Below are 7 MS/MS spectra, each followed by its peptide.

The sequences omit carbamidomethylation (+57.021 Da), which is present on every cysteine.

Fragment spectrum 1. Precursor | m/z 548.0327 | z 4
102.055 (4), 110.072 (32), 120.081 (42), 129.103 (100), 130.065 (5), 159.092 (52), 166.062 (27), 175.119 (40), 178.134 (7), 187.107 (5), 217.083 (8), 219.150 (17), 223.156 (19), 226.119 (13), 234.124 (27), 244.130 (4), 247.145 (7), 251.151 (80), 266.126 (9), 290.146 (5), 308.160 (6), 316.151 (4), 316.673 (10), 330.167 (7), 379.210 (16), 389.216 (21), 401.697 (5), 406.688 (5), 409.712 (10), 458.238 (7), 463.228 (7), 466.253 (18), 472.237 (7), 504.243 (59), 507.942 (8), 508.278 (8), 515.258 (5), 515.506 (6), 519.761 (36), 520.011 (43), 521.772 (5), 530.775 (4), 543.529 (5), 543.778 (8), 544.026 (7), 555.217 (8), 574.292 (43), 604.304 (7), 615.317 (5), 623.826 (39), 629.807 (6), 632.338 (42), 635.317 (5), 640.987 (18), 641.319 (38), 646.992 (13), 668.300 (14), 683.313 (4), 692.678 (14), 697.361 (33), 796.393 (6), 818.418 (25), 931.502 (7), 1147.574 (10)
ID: LHQSSDKFVSELWKDVDR - 0.99
Intensity explained: 76%
Bond coverage: 15 of 17
Source protein: Myosin-9 (MYH9, P35579)
Location: 600-617
Taxon: Homo sapiens
Annotated peaks:
102.055 4 imm. E
110.072 32 imm. H
120.081 42 imm. F
129.103 100 none
130.065 5 none
159.092 52 imm. W
166.062 27 none
175.119 40 y1
178.134 7 none
187.107 5 int. VS
217.083 8 int. SE
219.150 17 int. FV-CO
223.156 19 a2
226.119 13 none
234.124 27 none
244.130 4 int. DK
247.145 7 int. FV
251.151 80 b2
266.126 9 int. HQ
290.146 5 y2
308.160 6 y5-NH3²⁺
316.151 4 int. VSE
316.673 10 y5²⁺
330.167 7 int. SEL
379.210 16 b3
389.216 21 y3
401.697 5 none
406.688 5 none
409.712 10 y6²⁺
458.238 7 none
463.228 7 b8-H2O²⁺
466.253 18 y7²⁺
472.237 7 b8²⁺
504.243 59 y4
507.942 8 y12³⁺
508.278 8 y12³⁺ M+1
515.258 5 none
515.506 6 none
519.761 36 y17⁴⁺
520.011 43 y17⁴⁺ M+1
521.772 5 b9²⁺
530.775 4 y8²⁺
543.529 5 precursor-H2O⁴⁺
543.778 8 precursor-NH3⁴⁺
544.026 7 precursor-NH3⁴⁺ M+1
555.217 8 none
574.292 43 y9²⁺
604.304 7 y15³⁺
615.317 5 y5-NH3
623.826 39 y10²⁺
629.807 6 b11²⁺
632.338 42 y5
635.317 5 none
640.987 18 none
641.319 38 none
646.992 13 y16³⁺
668.300 14 b6
683.313 4 none
692.678 14 y17³⁺
697.361 33 y11²⁺
796.393 6 b7
818.418 25 y6
931.502 7 y7
1147.574 10 y9

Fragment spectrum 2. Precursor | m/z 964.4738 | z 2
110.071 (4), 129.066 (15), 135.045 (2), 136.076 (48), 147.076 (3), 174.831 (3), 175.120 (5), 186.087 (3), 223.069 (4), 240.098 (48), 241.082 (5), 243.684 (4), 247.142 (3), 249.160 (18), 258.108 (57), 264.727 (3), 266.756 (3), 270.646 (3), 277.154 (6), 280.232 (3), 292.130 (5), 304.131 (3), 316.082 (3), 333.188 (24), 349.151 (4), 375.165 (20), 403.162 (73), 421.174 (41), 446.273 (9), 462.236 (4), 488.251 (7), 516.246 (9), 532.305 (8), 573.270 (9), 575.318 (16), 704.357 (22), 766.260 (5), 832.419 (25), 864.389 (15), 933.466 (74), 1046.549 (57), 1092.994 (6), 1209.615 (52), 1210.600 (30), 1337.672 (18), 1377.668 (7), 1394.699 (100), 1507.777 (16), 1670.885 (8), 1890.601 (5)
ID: EQYIGQYLTQEELSAR - 0.99
Intensity explained: 84%
Bond coverage: 13 of 15
Source protein: Coiled-coil domain-containing protein 97 (CCDC97, Q96F63)
Location: 186-201
Taxon: Homo sapiens
Annotated peaks:
110.071 4 none
129.066 15 none
135.045 2 none
136.076 48 imm. Y
147.076 3 none
174.831 3 none
175.120 5 y1
186.087 3 int. GQ
223.069 4 none
240.098 48 b2-H2O
241.082 5 b2-NH3
243.684 4 none
247.142 3 none
249.160 18 int. YI-CO
258.108 57 b2
264.727 3 none
266.756 3 none
270.646 3 none
277.154 6 int. YI
280.232 3 none
292.130 5 int. QY
304.131 3 none
316.082 3 none
333.188 24 y3
349.151 4 int. GQY
375.165 20 none
403.162 73 b3-H2O
421.174 41 b3
446.273 9 y4
462.236 4 int. QYIG
488.251 7 none
516.246 9 b4-H2O
532.305 8 none
573.270 9 b5-H2O
575.318 16 y5
704.357 22 y6
766.260 5 none
832.419 25 y7
864.389 15 b7-H2O
933.466 74 y8
1046.549 57 y9
1092.994 6 none
1209.615 52 y10
1210.600 30 none
1337.672 18 y11
1377.668 7 y12-NH3
1394.699 100 y12
1507.777 16 y13
1670.885 8 none
1890.601 5 none

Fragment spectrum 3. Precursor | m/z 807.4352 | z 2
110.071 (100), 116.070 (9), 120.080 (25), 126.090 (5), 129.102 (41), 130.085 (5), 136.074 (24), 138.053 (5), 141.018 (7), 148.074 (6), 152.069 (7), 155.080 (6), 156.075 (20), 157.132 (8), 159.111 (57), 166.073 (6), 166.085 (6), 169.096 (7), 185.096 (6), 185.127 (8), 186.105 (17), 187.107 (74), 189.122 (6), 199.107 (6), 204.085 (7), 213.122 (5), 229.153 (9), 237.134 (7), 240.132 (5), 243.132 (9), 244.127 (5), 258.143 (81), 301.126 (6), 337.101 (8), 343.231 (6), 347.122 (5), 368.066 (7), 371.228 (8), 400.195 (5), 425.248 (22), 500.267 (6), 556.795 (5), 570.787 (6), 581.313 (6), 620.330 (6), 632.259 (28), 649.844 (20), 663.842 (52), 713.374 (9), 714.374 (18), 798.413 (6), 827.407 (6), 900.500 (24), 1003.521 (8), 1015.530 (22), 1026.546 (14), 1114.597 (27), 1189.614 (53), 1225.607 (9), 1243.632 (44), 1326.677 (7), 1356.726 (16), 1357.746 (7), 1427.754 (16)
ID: SVAIEVDGRVYHVGL - 0.99
Intensity explained: 71%
Bond coverage: 10 of 14
Source protein: Extracellular sulfatase Sulf-2 (SULF2, Q8IWU5)
Location: 539-553
Taxon: Homo sapiens
Annotated peaks:
110.071 100 imm. H
116.070 9 none
120.080 25 none
126.090 5 none
129.102 41 none
130.085 5 none
136.074 24 imm. Y
138.053 5 none
141.018 7 none
148.074 6 none
152.069 7 none
155.080 6 none
156.075 20 none
157.132 8 int. AI-CO
159.111 57 a2
166.073 6 none
166.085 6 none
169.096 7 b2-H2O
185.096 6 none
185.127 8 int. AI
186.105 17 none
187.107 74 b2
189.122 6 y2
199.107 6 none
204.085 7 none
213.122 5 none
229.153 9 none
237.134 7 int. HV
240.132 5 b3-H2O
243.132 9 int. IE
244.127 5 none
258.143 81 b3
301.126 6 int. YH
337.101 8 none
343.231 6 a4
347.122 5 none
368.066 7 none
371.228 8 b4
400.195 5 int. VYH
425.248 22 y4
500.267 6 b5
556.795 5 none
570.787 6 none
581.313 6 none
620.330 6 none
632.259 28 none
649.844 20 none
663.842 52 b12²⁺
713.374 9 b13²⁺
714.374 18 b7
798.413 6 precursor-H2O²⁺
827.407 6 none
900.500 24 y8
1003.521 8 none
1015.530 22 y9
1026.546 14 b10
1114.597 27 y10
1189.614 53 b11
1225.607 9 y11-H2O
1243.632 44 y11
1326.677 7 b12
1356.726 16 y12
1357.746 7 none
1427.754 16 y13

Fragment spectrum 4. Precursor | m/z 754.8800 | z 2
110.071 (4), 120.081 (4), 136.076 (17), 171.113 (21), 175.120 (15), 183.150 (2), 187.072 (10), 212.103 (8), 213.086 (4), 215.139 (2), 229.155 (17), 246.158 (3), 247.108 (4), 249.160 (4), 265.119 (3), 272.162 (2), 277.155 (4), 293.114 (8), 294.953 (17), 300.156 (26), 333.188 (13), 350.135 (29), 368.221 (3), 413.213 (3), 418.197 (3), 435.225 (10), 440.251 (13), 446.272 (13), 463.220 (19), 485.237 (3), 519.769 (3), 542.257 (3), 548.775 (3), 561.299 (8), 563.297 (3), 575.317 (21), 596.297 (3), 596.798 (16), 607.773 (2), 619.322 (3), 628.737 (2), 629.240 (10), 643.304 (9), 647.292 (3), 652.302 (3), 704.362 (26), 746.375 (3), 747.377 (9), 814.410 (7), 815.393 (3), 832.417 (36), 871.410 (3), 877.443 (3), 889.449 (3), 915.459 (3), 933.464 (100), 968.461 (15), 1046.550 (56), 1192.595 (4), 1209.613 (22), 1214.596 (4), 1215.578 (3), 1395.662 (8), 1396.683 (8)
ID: IGQ[Deamidated]YLTQEELSAR - 0.90
Intensity explained: 73%
Bond coverage: 12 of 12
Source protein: Coiled-coil domain-containing protein 97 (CCDC97, Q96F63)
Location: 189-201
Taxon: Homo sapiens
Annotated peaks:
110.071 4 none
120.081 4 none
136.076 17 imm. Y
171.113 21 b2
175.120 15 y1
183.150 2 none
187.072 10 int. GQ[Deamidated]
212.103 8 none
213.086 4 none
215.139 2 int. LT
229.155 17 none
246.158 3 y2
247.108 4 none
249.160 4 int. YL-CO
265.119 3 int. Q[Deamidated]Y-CO
272.162 2 a3
277.155 4 int. YL
293.114 8 int. Q[Deamidated]Y
294.953 17 none
300.156 26 b3
333.188 13 y3
350.135 29 int. GQ[Deamidated]Y
368.221 3 none
413.213 3 none
418.197 3 none
435.225 10 a4
440.251 13 none
446.272 13 y4
463.220 19 b4
485.237 3 none
519.769 3 none
542.257 3 none
548.775 3 none
561.299 8 none
563.297 3 none
575.317 21 y5
596.297 3 none
596.798 16 y10-NH3²⁺
607.773 2 none
619.322 3 none
628.737 2 none
629.240 10 none
643.304 9 none
647.292 3 none
652.302 3 none
704.362 26 y6
746.375 3 precursor-NH3²⁺
747.377 9 none
814.410 7 y7-H2O
815.393 3 y7-NH3
832.417 36 y7
871.410 3 none
877.443 3 none
889.449 3 none
915.459 3 y8-H2O
933.464 100 y8
968.461 15 none
1046.550 56 y9
1192.595 4 y10-NH3
1209.613 22 y10
1214.596 4 none
1215.578 3 none
1395.662 8 y12
1396.683 8 none

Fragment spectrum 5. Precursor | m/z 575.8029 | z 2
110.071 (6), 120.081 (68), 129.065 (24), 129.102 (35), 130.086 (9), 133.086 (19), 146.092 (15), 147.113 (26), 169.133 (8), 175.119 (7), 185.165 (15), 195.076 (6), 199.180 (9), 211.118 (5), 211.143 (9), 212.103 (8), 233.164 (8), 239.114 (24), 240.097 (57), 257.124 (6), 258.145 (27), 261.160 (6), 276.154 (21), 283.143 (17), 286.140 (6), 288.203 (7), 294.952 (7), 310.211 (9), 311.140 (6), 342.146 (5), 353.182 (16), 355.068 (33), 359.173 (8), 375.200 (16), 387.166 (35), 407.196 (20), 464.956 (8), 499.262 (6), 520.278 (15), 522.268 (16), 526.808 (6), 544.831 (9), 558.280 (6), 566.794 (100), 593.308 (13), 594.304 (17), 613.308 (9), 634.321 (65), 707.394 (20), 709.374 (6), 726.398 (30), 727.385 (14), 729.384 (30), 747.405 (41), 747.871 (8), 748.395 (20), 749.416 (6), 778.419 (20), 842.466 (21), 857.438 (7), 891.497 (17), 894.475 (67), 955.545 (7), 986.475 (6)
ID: QQFLNLMEK - 0.99
Intensity explained: 60%
Bond coverage: 7 of 8
Annotated peaks:
110.071 6 none
120.081 68 imm. F
129.065 24 none
129.102 35 y1-H2O
130.086 9 y1-NH3
133.086 19 none
146.092 15 none
147.113 26 y1
169.133 8 none
175.119 7 none
185.165 15 none
195.076 6 none
199.180 9 none
211.118 5 none
211.143 9 none
212.103 8 none
233.164 8 int. FL-CO
239.114 24 b2-H2O
240.097 57 b2-NH3
257.124 6 b2
258.145 27 y2-H2O
261.160 6 int. FL
276.154 21 y2
283.143 17 none
286.140 6 none
288.203 7 none
294.952 7 none
310.211 9 none
311.140 6 none
342.146 5 none
353.182 16 none
355.068 33 none
359.173 8 int. NLM
375.200 16 int. FLN
387.166 35 b3-NH3
407.196 20 y3
464.956 8 none
499.262 6 b4-H2O
520.278 15 y4
522.268 16 none
526.808 6 none
544.831 9 none
558.280 6 none
566.794 100 precursor-H2O²⁺
593.308 13 none
594.304 17 none
613.308 9 b5-H2O
634.321 65 y5
707.394 20 none
709.374 6 none
726.398 30 b6-H2O
727.385 14 none
729.384 30 none
747.405 41 y6
747.871 8 none
748.395 20 none
749.416 6 none
778.419 20 none
842.466 21 none
857.438 7 b7-H2O
891.497 17 none
894.475 67 y7
955.545 7 none
986.475 6 b8-H2O

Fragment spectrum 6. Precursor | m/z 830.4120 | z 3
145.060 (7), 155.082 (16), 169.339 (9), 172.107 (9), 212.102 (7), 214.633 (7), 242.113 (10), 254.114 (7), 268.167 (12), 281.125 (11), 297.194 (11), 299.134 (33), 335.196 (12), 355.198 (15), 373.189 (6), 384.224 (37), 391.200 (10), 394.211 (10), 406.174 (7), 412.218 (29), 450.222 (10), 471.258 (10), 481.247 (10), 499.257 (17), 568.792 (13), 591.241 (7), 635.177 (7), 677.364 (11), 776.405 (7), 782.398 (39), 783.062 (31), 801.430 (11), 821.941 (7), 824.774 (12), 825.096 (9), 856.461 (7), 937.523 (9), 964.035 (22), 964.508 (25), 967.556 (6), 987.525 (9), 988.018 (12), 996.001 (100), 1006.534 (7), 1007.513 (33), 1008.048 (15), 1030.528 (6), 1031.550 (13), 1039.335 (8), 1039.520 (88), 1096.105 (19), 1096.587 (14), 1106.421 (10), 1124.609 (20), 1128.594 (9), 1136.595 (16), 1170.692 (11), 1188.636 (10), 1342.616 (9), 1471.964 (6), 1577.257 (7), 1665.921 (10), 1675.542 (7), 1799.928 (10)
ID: SGPGLSPGM[Oxidation]VRANLPQSFQVDTSK - 0.90
Intensity explained: 48%
Bond coverage: 9 of 23
Source protein: Filamin-A (FLNA, P21333)
Location: 1454-1477
Taxon: Homo sapiens
Annotated peaks:
145.060 7 b2
155.082 16 none
169.339 9 none
172.107 9 none
212.102 7 int. GPG
214.633 7 none
242.113 10 b3
254.114 7 none
268.167 12 int. PGL
281.125 11 b4-H2O
297.194 11 none
299.134 33 b4
335.196 12 y3
355.198 15 int. PGLS
373.189 6 none
384.224 37 a5
391.200 10 none
394.211 10 b5-H2O
406.174 7 none
412.218 29 b5
450.222 10 y4
471.258 10 a6
481.247 10 b6-H2O
499.257 17 b6
568.792 13 y10²⁺
591.241 7 none
635.177 7 none
677.364 11 none
776.405 7 none
782.398 39 y22³⁺
783.062 31 none
801.430 11 none
821.941 7 none
824.774 12 none
825.096 9 none
856.461 7 none
937.523 9 none
964.035 22 none
964.508 25 none
967.556 6 none
987.525 9 none
988.018 12 none
996.001 100 y18²⁺
1006.534 7 none
1007.513 33 none
1008.048 15 none
1030.528 6 y19-H2O²⁺
1031.550 13 none
1039.335 8 none
1039.520 88 y9
1096.105 19 none
1096.587 14 none
1106.421 10 none
1124.609 20 none
1128.594 9 none
1136.595 16 none
1170.692 11 none
1188.636 10 none
1342.616 9 none
1471.964 6 none
1577.257 7 none
1665.921 10 none
1675.542 7 none
1799.928 10 none

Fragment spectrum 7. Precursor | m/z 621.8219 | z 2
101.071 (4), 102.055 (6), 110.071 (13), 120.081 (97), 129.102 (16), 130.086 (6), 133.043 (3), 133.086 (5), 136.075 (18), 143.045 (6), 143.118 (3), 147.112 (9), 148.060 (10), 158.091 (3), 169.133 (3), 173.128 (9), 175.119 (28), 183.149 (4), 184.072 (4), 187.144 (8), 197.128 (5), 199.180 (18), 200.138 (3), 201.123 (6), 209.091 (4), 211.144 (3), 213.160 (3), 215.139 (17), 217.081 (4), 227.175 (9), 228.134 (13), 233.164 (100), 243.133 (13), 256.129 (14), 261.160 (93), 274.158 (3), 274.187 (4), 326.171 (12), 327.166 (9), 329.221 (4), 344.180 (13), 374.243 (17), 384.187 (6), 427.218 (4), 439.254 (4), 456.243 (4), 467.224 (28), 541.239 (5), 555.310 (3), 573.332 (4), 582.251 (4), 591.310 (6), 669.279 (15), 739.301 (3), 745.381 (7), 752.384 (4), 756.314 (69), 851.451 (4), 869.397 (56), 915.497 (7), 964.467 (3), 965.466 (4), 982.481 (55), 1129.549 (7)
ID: LFLLSSDYER - 0.99
Intensity explained: 70%
Bond coverage: 8 of 9
Source protein: Active breakpoint cluster region-related protein (ABR, Q12979)
Location: 438-447
Taxon: Homo sapiens
Annotated peaks:
101.071 4 none
102.055 6 imm. E
110.071 13 none
120.081 97 imm. F
129.102 16 none
130.086 6 none
133.043 3 none
133.086 5 none
136.075 18 imm. Y
143.045 6 none
143.118 3 none
147.112 9 none
148.060 10 none
158.091 3 y1-NH3
169.133 3 none
173.128 9 int. LS-CO
175.119 28 y1
183.149 4 none
184.072 4 none
187.144 8 none
197.128 5 none
199.180 18 int. LL-CO
200.138 3 none
201.123 6 int. LS
209.091 4 none
211.144 3 none
213.160 3 none
215.139 17 none
217.081 4 none
227.175 9 int. LL
228.134 13 none
233.164 100 a2
243.133 13 none
256.129 14 none
261.160 93 b2
274.158 3 none
274.187 4 none
326.171 12 none
327.166 9 none
329.221 4 none
344.180 13 none
374.243 17 b3
384.187 6 none
427.218 4 none
439.254 4 none
456.243 4 none
467.224 28 y3
541.239 5 none
555.310 3 none
573.332 4 none
582.251 4 y4
591.310 6 none
669.279 15 y5
739.301 3 none
745.381 7 none
752.384 4 none
756.314 69 y6
851.451 4 none
869.397 56 y7
915.497 7 none
964.467 3 y8-H2O
965.466 4 y8-H2O M+1
982.481 55 y8
1129.549 7 y9

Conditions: The sample under study is from Homo sapiens. Peptide fragmentation: HCD.